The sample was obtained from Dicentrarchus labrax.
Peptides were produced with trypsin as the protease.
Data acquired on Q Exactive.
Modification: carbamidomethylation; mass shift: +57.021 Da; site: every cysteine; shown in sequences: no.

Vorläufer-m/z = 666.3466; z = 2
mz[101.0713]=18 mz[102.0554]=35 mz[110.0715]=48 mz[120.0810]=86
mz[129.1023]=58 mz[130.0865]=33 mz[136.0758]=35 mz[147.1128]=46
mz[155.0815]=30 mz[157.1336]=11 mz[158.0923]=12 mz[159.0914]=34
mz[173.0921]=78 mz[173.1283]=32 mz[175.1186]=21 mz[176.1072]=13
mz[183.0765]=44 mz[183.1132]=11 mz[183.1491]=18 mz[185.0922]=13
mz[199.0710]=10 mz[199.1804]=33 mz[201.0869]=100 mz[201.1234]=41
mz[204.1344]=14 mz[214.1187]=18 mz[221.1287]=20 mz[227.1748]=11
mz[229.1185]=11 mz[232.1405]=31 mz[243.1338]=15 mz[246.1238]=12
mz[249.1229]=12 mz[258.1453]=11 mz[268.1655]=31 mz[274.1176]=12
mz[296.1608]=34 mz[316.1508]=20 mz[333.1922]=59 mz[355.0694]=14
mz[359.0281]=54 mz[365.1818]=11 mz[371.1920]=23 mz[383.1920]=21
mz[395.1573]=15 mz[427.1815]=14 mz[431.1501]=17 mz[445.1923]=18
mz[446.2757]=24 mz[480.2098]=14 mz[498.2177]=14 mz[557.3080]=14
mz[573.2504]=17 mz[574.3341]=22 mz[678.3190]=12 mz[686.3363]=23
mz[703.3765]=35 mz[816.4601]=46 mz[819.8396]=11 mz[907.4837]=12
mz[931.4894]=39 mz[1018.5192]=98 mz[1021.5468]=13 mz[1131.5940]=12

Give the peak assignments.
[(147.1128, "y(1) +K"), (333.1922, "y(2) +W"), (446.2757, "y(3) +L"), (574.3341, "y(4) +Q"), (703.3765, "y(5) +E"), (816.4601, "y(6) +L"), (931.4894, "y(7) +D"), (1018.5192, "y(8) +S"), (1131.5940, "y(9) +I"), (201.0869, "b(2) +EA"), (129.1023, "y(1)-H2O"), (130.0865, "y(1)-NH3"), (557.3080, "y(4)-NH3"), (183.0765, "b(2)-H2O"), (296.1608, "b(3)-H2O"), (383.1920, "b(4)-H2O"), (498.2177, "b(5)-H2O"), (102.0554, "a(1)"), (173.0921, "a(2)"), (173.1283, "internal IS-CO"), (183.1132, "internal IS-H2O"), (201.1234, "internal IS"), (229.1185, "internal DL"), (243.1338, "internal LE"), (316.1508, "internal ISD"), (371.1920, "internal LEQ"), (445.1923, "internal SDLE"), (101.0713, "imm(Q)"), (159.0914, "imm(W)")]

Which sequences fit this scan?
1. EAISDLEQLWK, secure, 99%

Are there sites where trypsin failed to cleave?
Count: 0.

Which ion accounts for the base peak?
The signal at m/z 201.0869 corresponds to b(2), namely the first 2 residues (EA), charge 1+.